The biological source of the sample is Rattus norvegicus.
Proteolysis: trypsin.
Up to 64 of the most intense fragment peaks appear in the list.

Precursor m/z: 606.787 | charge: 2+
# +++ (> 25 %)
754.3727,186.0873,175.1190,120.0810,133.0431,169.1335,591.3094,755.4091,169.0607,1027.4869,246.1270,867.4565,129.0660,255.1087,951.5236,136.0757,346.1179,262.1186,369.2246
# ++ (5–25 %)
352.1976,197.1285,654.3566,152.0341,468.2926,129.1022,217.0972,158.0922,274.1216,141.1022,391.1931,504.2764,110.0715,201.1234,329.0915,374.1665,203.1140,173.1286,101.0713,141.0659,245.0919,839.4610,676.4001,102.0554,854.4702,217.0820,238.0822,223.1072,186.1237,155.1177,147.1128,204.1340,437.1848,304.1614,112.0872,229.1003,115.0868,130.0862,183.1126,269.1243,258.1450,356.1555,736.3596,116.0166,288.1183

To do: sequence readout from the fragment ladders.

Given a precursor m/z of 606.787 and a charge of 2+, the neutral mass equals 1211.559 Da.

The y ions, taken from the C-terminus, build up from water plus a proton (19.018):
y1 175.1190: +156.1012 = R
y2 304.1614: +129.0424 = E
y3 391.1931: +87.0317 = S
y4 504.2764: +113.0833 = L/I
y5 591.3094: +87.0330 = S
y6 754.3727: +163.0633 = Y
y7 867.4565: +113.0838 = L/I
y8 1027.4869: +160.0304 = C(+57.02)
Delta (MH+ - last y): 185.08 = perhaps A + N, or G + Q (order unknown)

b series, reading in from the N-terminus, initial value a proton (1.007):
b2 186.0873: +185.0800 = perhaps A + N, or G + Q (order unknown)
b3 346.1179: +160.0306 = C(+57.02)

That gives [185.0800]C[Carbamidomethyl]LYSLSER; these steps do not settle the rest. Any L could be I.

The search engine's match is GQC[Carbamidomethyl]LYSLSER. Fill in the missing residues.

185.0800 Da is GQ, whose residues add up to 185.080.
Its calculated mass is 1211.560 Da, and the precursor gives 1211.559.

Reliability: 0.99
Marked peaks: 175.1190: y1 | 304.1614: y2 | 391.1931: y3 | 504.2764: y4 | 591.3094: y5 | 754.3727: y6 | 867.4565: y7 | 1027.4869: y8 | 186.0873: b2 | 346.1179: b3 | 374.1665: y3-NH3 | 736.3596: y6-H2O | 169.0607: b2-NH3 | 329.0915: b3-NH3 | 158.0922: a2 | 173.1286: SL-CO internal | 183.1126: SL-H2O internal | 201.1234: SL internal | 217.0820: SE internal | 246.1270: C[Carbamidomethyl]L-CO internal | 274.1216: C[Carbamidomethyl]L internal | 437.1848: C[Carbamidomethyl]LY internal | 101.0713: immonium Q | 102.0554: immonium E | 112.0872: immonium R-NH3 | 133.0431: immonium C(cam) | 136.0757: immonium Y